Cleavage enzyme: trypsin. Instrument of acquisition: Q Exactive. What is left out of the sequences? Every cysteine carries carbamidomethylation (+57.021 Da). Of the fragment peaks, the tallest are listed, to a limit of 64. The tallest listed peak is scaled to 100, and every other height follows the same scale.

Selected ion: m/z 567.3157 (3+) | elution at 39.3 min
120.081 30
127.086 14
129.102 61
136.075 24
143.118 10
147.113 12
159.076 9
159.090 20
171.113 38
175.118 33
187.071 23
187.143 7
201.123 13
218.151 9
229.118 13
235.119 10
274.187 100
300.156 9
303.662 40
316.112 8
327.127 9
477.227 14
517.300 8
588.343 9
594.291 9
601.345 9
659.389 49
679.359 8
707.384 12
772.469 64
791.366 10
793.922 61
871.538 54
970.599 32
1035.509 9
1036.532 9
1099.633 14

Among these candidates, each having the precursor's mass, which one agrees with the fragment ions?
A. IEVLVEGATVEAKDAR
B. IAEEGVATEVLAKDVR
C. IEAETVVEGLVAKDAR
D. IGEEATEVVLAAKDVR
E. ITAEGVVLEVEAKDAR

The answer is IGEEATEVVLAAKDVR, option D. The matched b and y ions number 2 for A, 5 for B, 4 for C, 12 for D and 2 for E.

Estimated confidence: 99%
Ions assigned: 143.118 = a2, 159.076 = int(GE-CO), 171.113 = b2, 175.118 = y1, 187.071 = int(GE), 201.123 = int(EV-CO), 229.118 = int(EV), 274.187 = y2, 300.156 = b3, 316.112 = int(GEE), 517.300 = y4, 588.343 = y5, 659.389 = y6, 772.469 = y7, 793.922 = y15(2+), 871.538 = y8, 970.599 = y9, 1099.633 = y10